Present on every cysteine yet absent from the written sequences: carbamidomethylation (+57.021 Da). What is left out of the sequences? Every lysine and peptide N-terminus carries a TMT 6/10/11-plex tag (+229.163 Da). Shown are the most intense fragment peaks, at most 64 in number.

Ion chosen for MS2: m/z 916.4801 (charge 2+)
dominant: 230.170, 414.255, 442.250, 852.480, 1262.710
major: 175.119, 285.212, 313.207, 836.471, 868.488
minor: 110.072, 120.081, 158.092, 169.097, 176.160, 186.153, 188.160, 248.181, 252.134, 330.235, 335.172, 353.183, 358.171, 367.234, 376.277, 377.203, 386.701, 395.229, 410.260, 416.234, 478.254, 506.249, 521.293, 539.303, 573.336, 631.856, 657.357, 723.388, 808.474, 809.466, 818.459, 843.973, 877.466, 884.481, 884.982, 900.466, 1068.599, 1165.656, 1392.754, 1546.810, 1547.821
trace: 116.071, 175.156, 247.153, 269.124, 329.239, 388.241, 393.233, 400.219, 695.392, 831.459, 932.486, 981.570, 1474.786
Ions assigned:
- 175.119: y1
- 932.486: y8
- 377.203: b1
- 506.249: b2
- 900.466: b6
- 158.092: y1-NH3
- 400.219: y3-NH3
- 868.488: y8-CH4SO
- 981.570: y9-CH4SO
- 1068.599: y10-CH4SO
- 1165.656: y11-CH4SO
- 1262.710: y12-CH4SO
- 442.250: b2-CH4SO
- 539.303: b3-CH4SO
- 723.388: b5-CH4SO
- 836.471: b6-CH4SO
- 478.254: a2
- 884.481: precursor-CH4SO 2+
- 230.170: cleaved tag
- 884.982: precursor-CH4SO 2+ 13C
Putative peptide: M(ox)EPPSIPATM(ox)VLER
How sure: 0.90
Modifications: oxidation on M1 and oxidation on M10 | Elemental formula: C76[13C]4H135N18[15N]O25S2 | Theoretical neutral mass: 1830.9422 Da | Intensity explained: 49% | Bond coverage: 4 of 13 | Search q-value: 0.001 | Protein: Cardiomyopathy-associated protein 5 (Cmya5, Q70KF4) | Position in protein: 373-386 | Organism: Mus musculus | Neutral mass: 1830.946 Da | Stretches of unproven order: P3-I6, P7-E13

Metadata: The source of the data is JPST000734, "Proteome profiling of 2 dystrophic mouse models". In terms of species, the sample is from Mus musculus. Conditions of this sample: strain: C57BL/6 background; material: tibialis anterior muscle; health: mixed: healthy and Duchenne muscular dystrophy models; time: 80 weeks of age; multiplexed genotypes: wild type, mdx, mdx52 (3 mice each); fraction: IEF fraction 49. The protein sample was treated with trypsin for digestion. The instrument in this experiment was Q Exactive; ions were fragmented by HCD.